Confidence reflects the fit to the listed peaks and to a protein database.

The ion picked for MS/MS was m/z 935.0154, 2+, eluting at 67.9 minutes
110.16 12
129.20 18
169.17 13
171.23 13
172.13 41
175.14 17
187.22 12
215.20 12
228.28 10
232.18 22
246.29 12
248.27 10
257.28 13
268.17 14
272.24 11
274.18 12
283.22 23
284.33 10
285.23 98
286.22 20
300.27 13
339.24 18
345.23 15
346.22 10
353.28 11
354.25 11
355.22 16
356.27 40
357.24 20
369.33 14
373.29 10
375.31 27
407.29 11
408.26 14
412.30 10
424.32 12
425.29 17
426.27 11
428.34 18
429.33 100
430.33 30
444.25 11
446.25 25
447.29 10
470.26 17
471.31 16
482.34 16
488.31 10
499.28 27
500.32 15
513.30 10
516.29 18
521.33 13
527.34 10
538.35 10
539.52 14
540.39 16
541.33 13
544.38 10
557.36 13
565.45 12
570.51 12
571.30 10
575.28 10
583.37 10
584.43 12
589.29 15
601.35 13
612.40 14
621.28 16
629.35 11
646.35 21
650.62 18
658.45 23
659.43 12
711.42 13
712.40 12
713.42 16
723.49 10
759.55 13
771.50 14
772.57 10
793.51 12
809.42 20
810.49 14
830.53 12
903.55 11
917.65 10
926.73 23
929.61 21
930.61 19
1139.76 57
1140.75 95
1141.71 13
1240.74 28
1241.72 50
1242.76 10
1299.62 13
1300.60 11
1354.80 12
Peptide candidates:
  NGLAC(+57.02)ITPISALTQPGKK (prob. 99%)
Modified residues: carbamidomethylation on C5 | Elemental formula: C81H141N23O25S | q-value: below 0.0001 | Order not shown by the fragments: N1-G2, P8-I9, S10-A11, P15-K18
Ion assignments: y1-H2O = 129.20, b2 = 172.13, y2-H2O or a3 = 257.28, b3-NH3 = 268.17, b3 = 285.23, b4-NH3 = 339.24, b4 = 356.27, y4-NH3 = 412.30, y4 = 429.33, y4 isotope = 430.33, a5 = 488.31, b5-NH3 = 499.28, b5 = 516.29, y5-NH3 = 540.39, y5 = 557.36, y11++ = 570.51, a6 = 601.35, b6 = 629.35, y6 = 658.45, y6 isotope = 659.43, b7-NH3 = 713.42, y7 = 771.50, b8-H2O = 809.42, y9 = 929.61, y11 = 1139.76, y12 = 1240.74

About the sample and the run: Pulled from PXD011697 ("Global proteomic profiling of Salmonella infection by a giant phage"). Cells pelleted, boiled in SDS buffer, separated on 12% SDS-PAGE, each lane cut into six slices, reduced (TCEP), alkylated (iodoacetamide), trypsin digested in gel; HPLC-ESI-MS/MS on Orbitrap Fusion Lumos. Experimental condition: organism: Salmonella enterica serovar Typhimurium; material: cells; medium: M9CA medium with glucose. Peptides were produced with trypsin as the protease. Data were collected on Orbitrap Fusion Lumos. Fragment tolerance: 0.5 m/z.